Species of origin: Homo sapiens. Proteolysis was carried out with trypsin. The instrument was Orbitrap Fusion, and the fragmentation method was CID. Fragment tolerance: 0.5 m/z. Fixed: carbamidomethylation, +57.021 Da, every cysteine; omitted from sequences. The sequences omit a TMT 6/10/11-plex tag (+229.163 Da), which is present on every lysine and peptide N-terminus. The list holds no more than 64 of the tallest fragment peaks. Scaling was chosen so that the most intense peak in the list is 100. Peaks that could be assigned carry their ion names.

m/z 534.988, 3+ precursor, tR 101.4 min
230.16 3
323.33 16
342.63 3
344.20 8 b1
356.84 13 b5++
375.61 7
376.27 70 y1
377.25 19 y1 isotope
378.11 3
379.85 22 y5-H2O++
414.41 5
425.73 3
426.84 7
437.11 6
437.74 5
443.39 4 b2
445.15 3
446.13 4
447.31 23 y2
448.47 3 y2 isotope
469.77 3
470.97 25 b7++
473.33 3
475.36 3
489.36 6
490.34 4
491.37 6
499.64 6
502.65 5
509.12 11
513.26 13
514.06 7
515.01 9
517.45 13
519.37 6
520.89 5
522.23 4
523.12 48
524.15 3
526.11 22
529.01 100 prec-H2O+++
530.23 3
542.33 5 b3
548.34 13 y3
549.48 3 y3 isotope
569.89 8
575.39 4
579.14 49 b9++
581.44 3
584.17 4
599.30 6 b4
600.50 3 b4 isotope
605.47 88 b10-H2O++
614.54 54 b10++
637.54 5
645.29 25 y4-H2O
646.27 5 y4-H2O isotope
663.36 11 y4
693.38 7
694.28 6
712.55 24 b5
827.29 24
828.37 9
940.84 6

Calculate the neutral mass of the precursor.
It is 1601.942 Da, since (m/z − 1.00728) × 3 gives that value.

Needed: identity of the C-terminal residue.
K, that is, lysine.

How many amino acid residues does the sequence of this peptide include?
The peptide has 11 residues.

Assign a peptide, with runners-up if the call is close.
NVVGIDLDTAK (high, 99%)

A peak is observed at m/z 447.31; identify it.
What appears at m/z 447.31 is y2, namely the last 2 residues (AK), charge 1+.